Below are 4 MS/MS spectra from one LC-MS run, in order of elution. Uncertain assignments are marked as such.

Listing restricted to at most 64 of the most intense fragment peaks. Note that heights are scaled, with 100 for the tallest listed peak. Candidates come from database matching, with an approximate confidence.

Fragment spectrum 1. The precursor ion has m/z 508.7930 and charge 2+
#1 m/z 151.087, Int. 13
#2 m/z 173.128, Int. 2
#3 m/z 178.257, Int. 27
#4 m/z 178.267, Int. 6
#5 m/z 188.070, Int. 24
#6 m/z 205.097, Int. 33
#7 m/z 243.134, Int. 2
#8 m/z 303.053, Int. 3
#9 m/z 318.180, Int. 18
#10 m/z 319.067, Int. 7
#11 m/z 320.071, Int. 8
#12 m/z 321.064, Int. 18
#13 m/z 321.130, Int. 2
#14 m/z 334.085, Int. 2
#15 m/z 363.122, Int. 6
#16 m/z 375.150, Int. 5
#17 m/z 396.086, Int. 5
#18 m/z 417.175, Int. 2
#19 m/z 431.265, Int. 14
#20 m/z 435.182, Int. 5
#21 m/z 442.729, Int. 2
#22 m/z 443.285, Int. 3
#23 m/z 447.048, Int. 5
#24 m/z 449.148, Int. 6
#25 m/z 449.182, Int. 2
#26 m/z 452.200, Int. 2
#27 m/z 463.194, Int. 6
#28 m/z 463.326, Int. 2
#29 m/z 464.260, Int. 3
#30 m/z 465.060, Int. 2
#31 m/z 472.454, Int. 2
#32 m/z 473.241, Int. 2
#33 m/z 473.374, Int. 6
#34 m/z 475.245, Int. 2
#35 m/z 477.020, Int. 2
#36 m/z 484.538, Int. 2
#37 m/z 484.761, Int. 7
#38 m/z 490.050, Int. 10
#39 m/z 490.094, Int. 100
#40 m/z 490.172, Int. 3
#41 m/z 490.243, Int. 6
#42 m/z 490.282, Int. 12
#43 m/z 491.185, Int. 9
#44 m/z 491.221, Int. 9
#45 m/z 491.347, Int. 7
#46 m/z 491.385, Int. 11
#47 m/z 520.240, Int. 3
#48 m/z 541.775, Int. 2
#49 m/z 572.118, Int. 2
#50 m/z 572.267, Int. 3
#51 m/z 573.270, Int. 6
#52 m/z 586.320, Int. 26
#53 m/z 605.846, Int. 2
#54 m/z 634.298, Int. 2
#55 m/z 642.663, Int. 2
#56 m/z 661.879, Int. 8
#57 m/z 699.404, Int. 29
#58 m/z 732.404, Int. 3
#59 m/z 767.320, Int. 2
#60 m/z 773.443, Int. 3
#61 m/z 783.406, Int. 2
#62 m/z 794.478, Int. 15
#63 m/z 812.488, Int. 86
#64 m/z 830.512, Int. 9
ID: GESKAILLW
Estimated confidence: about even
Lower-ranked matches: SAKDALLLW [less likely]; SAKEGLLLW [less likely]
Fragment annotation (top candidate):
#1 m/z 151.087, Int. 13 (none)
#2 m/z 173.128, Int. 2 (none)
#3 m/z 178.257, Int. 27 (none)
#4 m/z 178.267, Int. 6 (none)
#5 m/z 188.070, Int. 24 (none)
#6 m/z 205.097, Int. 33 (y1)
#7 m/z 243.134, Int. 2 (none)
#8 m/z 303.053, Int. 3 (none)
#9 m/z 318.180, Int. 18 (y2)
#10 m/z 319.067, Int. 7 (none)
#11 m/z 320.071, Int. 8 (none)
#12 m/z 321.064, Int. 18 (none)
#13 m/z 321.130, Int. 2 (none)
#14 m/z 334.085, Int. 2 (none)
#15 m/z 363.122, Int. 6 (none)
#16 m/z 375.150, Int. 5 (none)
#17 m/z 396.086, Int. 5 (none)
#18 m/z 417.175, Int. 2 (none)
#19 m/z 431.265, Int. 14 (y3)
#20 m/z 435.182, Int. 5 (none)
#21 m/z 442.729, Int. 2 (none)
#22 m/z 443.285, Int. 3 (none)
#23 m/z 447.048, Int. 5 (none)
#24 m/z 449.148, Int. 6 (none)
#25 m/z 449.182, Int. 2 (none)
#26 m/z 452.200, Int. 2 (none)
#27 m/z 463.194, Int. 6 (none)
#28 m/z 463.326, Int. 2 (none)
#29 m/z 464.260, Int. 3 (none)
#30 m/z 465.060, Int. 2 (none)
#31 m/z 472.454, Int. 2 (none)
#32 m/z 473.241, Int. 2 (none)
#33 m/z 473.374, Int. 6 (none)
#34 m/z 475.245, Int. 2 (none)
#35 m/z 477.020, Int. 2 (none)
#36 m/z 484.538, Int. 2 (none)
#37 m/z 484.761, Int. 7 (none)
#38 m/z 490.050, Int. 10 (none)
#39 m/z 490.094, Int. 100 (none)
#40 m/z 490.172, Int. 3 (none)
#41 m/z 490.243, Int. 6 (none)
#42 m/z 490.282, Int. 12 (none)
#43 m/z 491.185, Int. 9 (none)
#44 m/z 491.221, Int. 9 (none)
#45 m/z 491.347, Int. 7 (none)
#46 m/z 491.385, Int. 11 (none)
#47 m/z 520.240, Int. 3 (none)
#48 m/z 541.775, Int. 2 (none)
#49 m/z 572.118, Int. 2 (none)
#50 m/z 572.267, Int. 3 (none)
#51 m/z 573.270, Int. 6 (none)
#52 m/z 586.320, Int. 26 (b6)
#53 m/z 605.846, Int. 2 (none)
#54 m/z 634.298, Int. 2 (none)
#55 m/z 642.663, Int. 2 (none)
#56 m/z 661.879, Int. 8 (none)
#57 m/z 699.404, Int. 29 (b7)
#58 m/z 732.404, Int. 3 (none)
#59 m/z 767.320, Int. 2 (none)
#60 m/z 773.443, Int. 3 (none)
#61 m/z 783.406, Int. 2 (none)
#62 m/z 794.478, Int. 15 (b8-H2O)
#63 m/z 812.488, Int. 86 (b8)
#64 m/z 830.512, Int. 9 (y7)

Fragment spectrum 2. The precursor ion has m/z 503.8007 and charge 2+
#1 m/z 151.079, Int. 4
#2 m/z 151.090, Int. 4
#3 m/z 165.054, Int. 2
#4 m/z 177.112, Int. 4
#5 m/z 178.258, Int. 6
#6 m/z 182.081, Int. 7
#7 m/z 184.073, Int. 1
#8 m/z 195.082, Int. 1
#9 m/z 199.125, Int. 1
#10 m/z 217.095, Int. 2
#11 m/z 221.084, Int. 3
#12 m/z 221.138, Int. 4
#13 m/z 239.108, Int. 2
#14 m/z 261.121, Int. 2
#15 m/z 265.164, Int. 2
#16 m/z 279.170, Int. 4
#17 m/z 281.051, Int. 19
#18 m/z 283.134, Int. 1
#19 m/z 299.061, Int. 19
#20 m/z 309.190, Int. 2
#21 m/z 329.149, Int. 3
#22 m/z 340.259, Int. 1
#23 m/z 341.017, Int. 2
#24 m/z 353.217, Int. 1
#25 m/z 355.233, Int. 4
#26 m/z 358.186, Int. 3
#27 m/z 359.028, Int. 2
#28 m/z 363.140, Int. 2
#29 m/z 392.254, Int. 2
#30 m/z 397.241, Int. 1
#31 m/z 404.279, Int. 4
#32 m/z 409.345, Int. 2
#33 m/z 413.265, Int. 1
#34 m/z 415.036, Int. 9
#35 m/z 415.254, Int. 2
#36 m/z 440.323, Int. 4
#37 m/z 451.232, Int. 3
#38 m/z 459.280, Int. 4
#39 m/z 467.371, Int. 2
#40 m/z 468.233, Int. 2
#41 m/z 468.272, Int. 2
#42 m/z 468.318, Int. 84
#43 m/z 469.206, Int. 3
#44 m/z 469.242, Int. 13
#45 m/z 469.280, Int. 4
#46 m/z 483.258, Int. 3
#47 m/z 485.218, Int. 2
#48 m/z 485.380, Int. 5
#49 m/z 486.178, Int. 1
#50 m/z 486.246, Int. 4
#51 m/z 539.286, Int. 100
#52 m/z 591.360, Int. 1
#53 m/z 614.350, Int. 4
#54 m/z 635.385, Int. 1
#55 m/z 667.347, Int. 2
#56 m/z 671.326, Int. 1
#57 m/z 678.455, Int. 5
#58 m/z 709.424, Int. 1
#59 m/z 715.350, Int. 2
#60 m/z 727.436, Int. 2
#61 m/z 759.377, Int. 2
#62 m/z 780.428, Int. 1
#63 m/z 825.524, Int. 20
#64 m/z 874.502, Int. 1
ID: LLIGAPLFY
Estimated confidence: almost certain
Calculated mass: 1005.5899 Da
Precursor mass error: -3.0 ppm
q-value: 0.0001
Protein: Integrin alpha-L (ITGAL, P20701)
Taxon: Homo sapiens
Fragment annotation:
#1 m/z 151.079, Int. 4 (none)
#2 m/z 151.090, Int. 4 (none)
#3 m/z 165.054, Int. 2 (none)
#4 m/z 177.112, Int. 4 (none)
#5 m/z 178.258, Int. 6 (none)
#6 m/z 182.081, Int. 7 (y1)
#7 m/z 184.073, Int. 1 (none)
#8 m/z 195.082, Int. 1 (none)
#9 m/z 199.125, Int. 1 (none)
#10 m/z 217.095, Int. 2 (none)
#11 m/z 221.084, Int. 3 (none)
#12 m/z 221.138, Int. 4 (none)
#13 m/z 239.108, Int. 2 (none)
#14 m/z 261.121, Int. 2 (none)
#15 m/z 265.164, Int. 2 (none)
#16 m/z 279.170, Int. 4 (none)
#17 m/z 281.051, Int. 19 (none)
#18 m/z 283.134, Int. 1 (none)
#19 m/z 299.061, Int. 19 (none)
#20 m/z 309.190, Int. 2 (none)
#21 m/z 329.149, Int. 3 (y2)
#22 m/z 340.259, Int. 1 (b3)
#23 m/z 341.017, Int. 2 (none)
#24 m/z 353.217, Int. 1 (none)
#25 m/z 355.233, Int. 4 (int(LIGA))
#26 m/z 358.186, Int. 3 (none)
#27 m/z 359.028, Int. 2 (none)
#28 m/z 363.140, Int. 2 (none)
#29 m/z 392.254, Int. 2 (none)
#30 m/z 397.241, Int. 1 (none)
#31 m/z 404.279, Int. 4 (none)
#32 m/z 409.345, Int. 2 (none)
#33 m/z 413.265, Int. 1 (none)
#34 m/z 415.036, Int. 9 (none)
#35 m/z 415.254, Int. 2 (none)
#36 m/z 440.323, Int. 4 (a5)
#37 m/z 451.232, Int. 3 (none)
#38 m/z 459.280, Int. 4 (none)
#39 m/z 467.371, Int. 2 (none)
#40 m/z 468.233, Int. 2 (none)
#41 m/z 468.272, Int. 2 (none)
#42 m/z 468.318, Int. 84 (b5)
#43 m/z 469.206, Int. 3 (none)
#44 m/z 469.242, Int. 13 (none)
#45 m/z 469.280, Int. 4 (none)
#46 m/z 483.258, Int. 3 (none)
#47 m/z 485.218, Int. 2 (none)
#48 m/z 485.380, Int. 5 (none)
#49 m/z 486.178, Int. 1 (none)
#50 m/z 486.246, Int. 4 (none)
#51 m/z 539.286, Int. 100 (y4)
#52 m/z 591.360, Int. 1 (none)
#53 m/z 614.350, Int. 4 (none)
#54 m/z 635.385, Int. 1 (none)
#55 m/z 667.347, Int. 2 (y6)
#56 m/z 671.326, Int. 1 (none)
#57 m/z 678.455, Int. 5 (b7)
#58 m/z 709.424, Int. 1 (none)
#59 m/z 715.350, Int. 2 (none)
#60 m/z 727.436, Int. 2 (none)
#61 m/z 759.377, Int. 2 (none)
#62 m/z 780.428, Int. 1 (y7)
#63 m/z 825.524, Int. 20 (b8)
#64 m/z 874.502, Int. 1 (none)

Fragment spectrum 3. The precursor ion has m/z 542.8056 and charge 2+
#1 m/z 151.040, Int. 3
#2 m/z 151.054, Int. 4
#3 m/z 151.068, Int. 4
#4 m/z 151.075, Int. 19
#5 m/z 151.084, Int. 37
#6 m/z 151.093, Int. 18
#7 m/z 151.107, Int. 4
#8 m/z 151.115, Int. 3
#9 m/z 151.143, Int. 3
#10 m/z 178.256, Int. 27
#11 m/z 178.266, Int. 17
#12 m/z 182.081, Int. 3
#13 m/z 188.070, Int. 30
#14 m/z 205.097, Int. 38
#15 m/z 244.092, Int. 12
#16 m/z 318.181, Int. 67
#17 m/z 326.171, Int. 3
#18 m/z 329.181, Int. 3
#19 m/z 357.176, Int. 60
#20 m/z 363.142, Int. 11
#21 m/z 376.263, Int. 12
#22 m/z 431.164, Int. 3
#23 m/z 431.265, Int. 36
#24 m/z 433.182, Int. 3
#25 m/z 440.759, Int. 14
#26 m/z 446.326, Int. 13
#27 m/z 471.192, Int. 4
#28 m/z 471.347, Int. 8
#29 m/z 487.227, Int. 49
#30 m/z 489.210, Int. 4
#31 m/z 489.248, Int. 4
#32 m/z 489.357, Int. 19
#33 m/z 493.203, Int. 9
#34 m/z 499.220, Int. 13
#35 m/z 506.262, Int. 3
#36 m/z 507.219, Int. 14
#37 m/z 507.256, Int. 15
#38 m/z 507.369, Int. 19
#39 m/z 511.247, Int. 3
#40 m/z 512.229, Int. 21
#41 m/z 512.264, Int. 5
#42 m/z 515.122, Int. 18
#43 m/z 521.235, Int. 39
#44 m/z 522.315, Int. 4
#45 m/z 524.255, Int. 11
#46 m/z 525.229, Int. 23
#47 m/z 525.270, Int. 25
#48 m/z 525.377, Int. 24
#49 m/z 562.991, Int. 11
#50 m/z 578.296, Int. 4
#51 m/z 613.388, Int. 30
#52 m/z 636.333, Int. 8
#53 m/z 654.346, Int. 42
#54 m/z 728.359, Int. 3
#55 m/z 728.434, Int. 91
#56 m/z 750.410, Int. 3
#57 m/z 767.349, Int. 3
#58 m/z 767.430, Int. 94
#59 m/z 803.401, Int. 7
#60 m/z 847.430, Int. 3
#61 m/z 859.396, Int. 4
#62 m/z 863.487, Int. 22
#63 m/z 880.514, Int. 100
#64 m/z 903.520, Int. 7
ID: NEIPSLILW
Estimated confidence: almost certain
Calculated mass: 1083.5964 Da
Precursor mass error: +0.2 ppm
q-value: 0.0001
Protein: ATPase WRNIP1 (WRNIP1, Q96S55)
Taxon: Homo sapiens
Fragment annotation:
#1 m/z 151.040, Int. 3 (none)
#2 m/z 151.054, Int. 4 (none)
#3 m/z 151.068, Int. 4 (none)
#4 m/z 151.075, Int. 19 (none)
#5 m/z 151.084, Int. 37 (none)
#6 m/z 151.093, Int. 18 (none)
#7 m/z 151.107, Int. 4 (none)
#8 m/z 151.115, Int. 3 (none)
#9 m/z 151.143, Int. 3 (none)
#10 m/z 178.256, Int. 27 (none)
#11 m/z 178.266, Int. 17 (none)
#12 m/z 182.081, Int. 3 (none)
#13 m/z 188.070, Int. 30 (none)
#14 m/z 205.097, Int. 38 (y1)
#15 m/z 244.092, Int. 12 (b2)
#16 m/z 318.181, Int. 67 (y2)
#17 m/z 326.171, Int. 3 (none)
#18 m/z 329.181, Int. 3 (a3)
#19 m/z 357.176, Int. 60 (b3)
#20 m/z 363.142, Int. 11 (none)
#21 m/z 376.263, Int. 12 (none)
#22 m/z 431.164, Int. 3 (none)
#23 m/z 431.265, Int. 36 (y3)
#24 m/z 433.182, Int. 3 (none)
#25 m/z 440.759, Int. 14 (none)
#26 m/z 446.326, Int. 13 (none)
#27 m/z 471.192, Int. 4 (none)
#28 m/z 471.347, Int. 8 (none)
#29 m/z 487.227, Int. 49 (none)
#30 m/z 489.210, Int. 4 (none)
#31 m/z 489.248, Int. 4 (none)
#32 m/z 489.357, Int. 19 (none)
#33 m/z 493.203, Int. 9 (none)
#34 m/z 499.220, Int. 13 (none)
#35 m/z 506.262, Int. 3 (none)
#36 m/z 507.219, Int. 14 (none)
#37 m/z 507.256, Int. 15 (none)
#38 m/z 507.369, Int. 19 (none)
#39 m/z 511.247, Int. 3 (none)
#40 m/z 512.229, Int. 21 (none)
#41 m/z 512.264, Int. 5 (none)
#42 m/z 515.122, Int. 18 (none)
#43 m/z 521.235, Int. 39 (none)
#44 m/z 522.315, Int. 4 (none)
#45 m/z 524.255, Int. 11 (none)
#46 m/z 525.229, Int. 23 (none)
#47 m/z 525.270, Int. 25 (none)
#48 m/z 525.377, Int. 24 (none)
#49 m/z 562.991, Int. 11 (none)
#50 m/z 578.296, Int. 4 (none)
#51 m/z 613.388, Int. 30 (none)
#52 m/z 636.333, Int. 8 (b6-H2O)
#53 m/z 654.346, Int. 42 (b6)
#54 m/z 728.359, Int. 3 (none)
#55 m/z 728.434, Int. 91 (y6)
#56 m/z 750.410, Int. 3 (b7-NH3)
#57 m/z 767.349, Int. 3 (none)
#58 m/z 767.430, Int. 94 (b7)
#59 m/z 803.401, Int. 7 (none)
#60 m/z 847.430, Int. 3 (none)
#61 m/z 859.396, Int. 4 (none)
#62 m/z 863.487, Int. 22 (b8-NH3)
#63 m/z 880.514, Int. 100 (b8)
#64 m/z 903.520, Int. 7 (none)

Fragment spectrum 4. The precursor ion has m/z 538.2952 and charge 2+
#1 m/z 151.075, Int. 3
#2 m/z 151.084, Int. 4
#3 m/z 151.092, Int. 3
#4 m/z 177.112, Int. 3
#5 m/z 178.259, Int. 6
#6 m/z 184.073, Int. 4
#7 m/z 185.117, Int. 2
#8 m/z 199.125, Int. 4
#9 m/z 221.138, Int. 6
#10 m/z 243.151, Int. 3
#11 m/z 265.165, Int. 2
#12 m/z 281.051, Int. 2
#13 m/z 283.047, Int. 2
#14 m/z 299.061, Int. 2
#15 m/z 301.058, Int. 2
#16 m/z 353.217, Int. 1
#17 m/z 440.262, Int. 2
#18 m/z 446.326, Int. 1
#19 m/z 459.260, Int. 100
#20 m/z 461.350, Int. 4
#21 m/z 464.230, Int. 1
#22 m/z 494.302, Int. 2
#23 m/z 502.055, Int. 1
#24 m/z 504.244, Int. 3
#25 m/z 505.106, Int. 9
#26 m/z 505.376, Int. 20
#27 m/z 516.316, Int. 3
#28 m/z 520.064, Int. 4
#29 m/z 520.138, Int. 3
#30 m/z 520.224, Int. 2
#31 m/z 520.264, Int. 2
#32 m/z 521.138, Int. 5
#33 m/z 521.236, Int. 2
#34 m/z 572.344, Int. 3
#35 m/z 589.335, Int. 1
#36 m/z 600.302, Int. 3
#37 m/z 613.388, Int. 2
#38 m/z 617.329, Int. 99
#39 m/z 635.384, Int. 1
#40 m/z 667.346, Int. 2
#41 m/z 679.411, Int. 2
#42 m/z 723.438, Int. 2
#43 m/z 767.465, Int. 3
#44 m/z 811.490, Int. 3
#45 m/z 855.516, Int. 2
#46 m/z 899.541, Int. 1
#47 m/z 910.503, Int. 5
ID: NEFLLPPVF
Estimated confidence: highly likely
Calculated mass: 1074.5750 Da
Precursor mass error: +0.8 ppm
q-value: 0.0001
Protein: Zinc finger MYM-type protein 2 (ZMYM2, Q9UBW7)
Taxon: Homo sapiens
Fragment annotation:
#1 m/z 151.075, Int. 3 (none)
#2 m/z 151.084, Int. 4 (none)
#3 m/z 151.092, Int. 3 (none)
#4 m/z 177.112, Int. 3 (none)
#5 m/z 178.259, Int. 6 (none)
#6 m/z 184.073, Int. 4 (none)
#7 m/z 185.117, Int. 2 (none)
#8 m/z 199.125, Int. 4 (none)
#9 m/z 221.138, Int. 6 (none)
#10 m/z 243.151, Int. 3 (none)
#11 m/z 265.165, Int. 2 (none)
#12 m/z 281.051, Int. 2 (none)
#13 m/z 283.047, Int. 2 (none)
#14 m/z 299.061, Int. 2 (none)
#15 m/z 301.058, Int. 2 (none)
#16 m/z 353.217, Int. 1 (none)
#17 m/z 440.262, Int. 2 (none)
#18 m/z 446.326, Int. 1 (none)
#19 m/z 459.260, Int. 100 (y4)
#20 m/z 461.350, Int. 4 (none)
#21 m/z 464.230, Int. 1 (none)
#22 m/z 494.302, Int. 2 (none)
#23 m/z 502.055, Int. 1 (none)
#24 m/z 504.244, Int. 3 (b4)
#25 m/z 505.106, Int. 9 (none)
#26 m/z 505.376, Int. 20 (none)
#27 m/z 516.316, Int. 3 (none)
#28 m/z 520.064, Int. 4 (none)
#29 m/z 520.138, Int. 3 (none)
#30 m/z 520.224, Int. 2 (none)
#31 m/z 520.264, Int. 2 (none)
#32 m/z 521.138, Int. 5 (none)
#33 m/z 521.236, Int. 2 (none)
#34 m/z 572.344, Int. 3 (y5)
#35 m/z 589.335, Int. 1 (a5)
#36 m/z 600.302, Int. 3 (b5-NH3)
#37 m/z 613.388, Int. 2 (none)
#38 m/z 617.329, Int. 99 (b5)
#39 m/z 635.384, Int. 1 (none)
#40 m/z 667.346, Int. 2 (none)
#41 m/z 679.411, Int. 2 (none)
#42 m/z 723.438, Int. 2 (none)
#43 m/z 767.465, Int. 3 (none)
#44 m/z 811.490, Int. 3 (none)
#45 m/z 855.516, Int. 2 (none)
#46 m/z 899.541, Int. 1 (none)
#47 m/z 910.503, Int. 5 (b8)

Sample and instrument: The origin of the sample is Homo sapiens. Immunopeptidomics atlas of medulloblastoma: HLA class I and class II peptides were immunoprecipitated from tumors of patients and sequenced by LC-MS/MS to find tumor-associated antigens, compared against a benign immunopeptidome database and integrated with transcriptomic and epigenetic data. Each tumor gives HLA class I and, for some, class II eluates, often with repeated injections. Recorded for this sample: material: brain tumor tissue; clinical group: medulloblastoma; extract: HLA class I immunoprecipitation (W6/32). A protease was not used on the sample before the peptides were measured. MS instrument: Orbitrap Fusion Lumos | fragmentation: CID.